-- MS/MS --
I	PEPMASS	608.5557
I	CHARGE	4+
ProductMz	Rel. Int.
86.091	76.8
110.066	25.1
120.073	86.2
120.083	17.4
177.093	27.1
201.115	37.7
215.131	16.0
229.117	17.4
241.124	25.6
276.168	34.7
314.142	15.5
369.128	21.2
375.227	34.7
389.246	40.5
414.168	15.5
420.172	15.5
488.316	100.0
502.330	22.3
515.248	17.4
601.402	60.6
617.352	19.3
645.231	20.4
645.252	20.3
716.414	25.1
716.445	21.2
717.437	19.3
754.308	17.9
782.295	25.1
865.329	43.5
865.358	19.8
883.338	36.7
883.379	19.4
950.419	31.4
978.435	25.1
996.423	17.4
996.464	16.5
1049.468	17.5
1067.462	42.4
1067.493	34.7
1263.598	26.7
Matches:
- C(+57.02)AHFEHTIAITETGFDILTRV (high)
Modified residues: carbamidomethylation on C1
Chemical formula: C108H167N29O33S
Theoretical neutral mass: 2430.2002 Da
Mass error: -2.7 ppm
Bonds covered: 10 of 20
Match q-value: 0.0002
Species: Bacillus subtilis
Neutral mass: 2430.194 Da
Peak annotations: Imm-F 120.083, b3 369.128, y3 375.227, y4 488.316, y5 601.402, b5 645.252, y6 716.414, b6 782.295, b7-H2O 865.329, b7 883.338, b8-H2O 978.435, b8 996.423, b9-H2O 1049.468, b9 1067.462, b11-H2O 1263.598

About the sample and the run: The sample was obtained from Bacillus subtilis. Sample conditions: extract: phosphopeptide enrichment. The enzyme used for digestion was trypsin. Instrument used: TripleTOF 5600.